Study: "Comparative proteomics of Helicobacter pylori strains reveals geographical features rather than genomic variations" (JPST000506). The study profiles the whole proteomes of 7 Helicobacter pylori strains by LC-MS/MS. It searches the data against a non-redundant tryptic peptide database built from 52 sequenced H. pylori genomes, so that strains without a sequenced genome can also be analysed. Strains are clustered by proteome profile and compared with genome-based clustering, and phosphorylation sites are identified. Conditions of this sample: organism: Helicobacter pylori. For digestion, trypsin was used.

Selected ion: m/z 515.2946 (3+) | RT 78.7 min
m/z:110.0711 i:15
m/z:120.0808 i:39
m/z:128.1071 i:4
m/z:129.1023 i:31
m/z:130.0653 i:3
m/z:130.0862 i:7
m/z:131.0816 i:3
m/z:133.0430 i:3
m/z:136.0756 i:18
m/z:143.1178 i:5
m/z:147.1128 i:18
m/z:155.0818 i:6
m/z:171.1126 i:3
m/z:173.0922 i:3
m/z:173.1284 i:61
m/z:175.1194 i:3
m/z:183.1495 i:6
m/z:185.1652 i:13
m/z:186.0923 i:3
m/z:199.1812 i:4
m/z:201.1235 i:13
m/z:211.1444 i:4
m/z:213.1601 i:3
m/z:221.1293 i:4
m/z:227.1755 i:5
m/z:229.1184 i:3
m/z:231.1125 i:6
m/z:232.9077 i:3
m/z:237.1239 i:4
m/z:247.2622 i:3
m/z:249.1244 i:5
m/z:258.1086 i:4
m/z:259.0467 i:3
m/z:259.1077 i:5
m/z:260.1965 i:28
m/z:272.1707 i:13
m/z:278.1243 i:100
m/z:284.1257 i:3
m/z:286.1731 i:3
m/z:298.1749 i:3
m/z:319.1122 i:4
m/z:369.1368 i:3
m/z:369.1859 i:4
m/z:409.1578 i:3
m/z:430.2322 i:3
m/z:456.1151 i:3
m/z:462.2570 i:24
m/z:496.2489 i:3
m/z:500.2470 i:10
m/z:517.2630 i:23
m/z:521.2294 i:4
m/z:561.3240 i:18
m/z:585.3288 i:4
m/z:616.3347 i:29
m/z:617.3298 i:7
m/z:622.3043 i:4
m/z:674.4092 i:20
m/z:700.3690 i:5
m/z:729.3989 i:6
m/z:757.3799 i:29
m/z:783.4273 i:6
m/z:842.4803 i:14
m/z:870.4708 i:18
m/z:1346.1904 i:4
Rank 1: SLLRDDGILVSDLK
How sure: low
Not ruled out: SILRDDGILVSDLK (low)
Leucine and isoleucine cannot be told apart here.
Measured neutral mass: 1542.862 Da
Interpreted peaks, taking the likeliest candidate:
  147.1128 y1
  260.1965 y2
  462.2570 y4
  561.3240 y5
  674.4092 y6
  201.1235 b2
  585.3288 b5
  700.3690 b6
  757.3799 b7
  870.4708 b8
  129.1023 y1-H2O
  130.0862 y1-NH3
  173.1284 a2
  500.2470 int. LRDD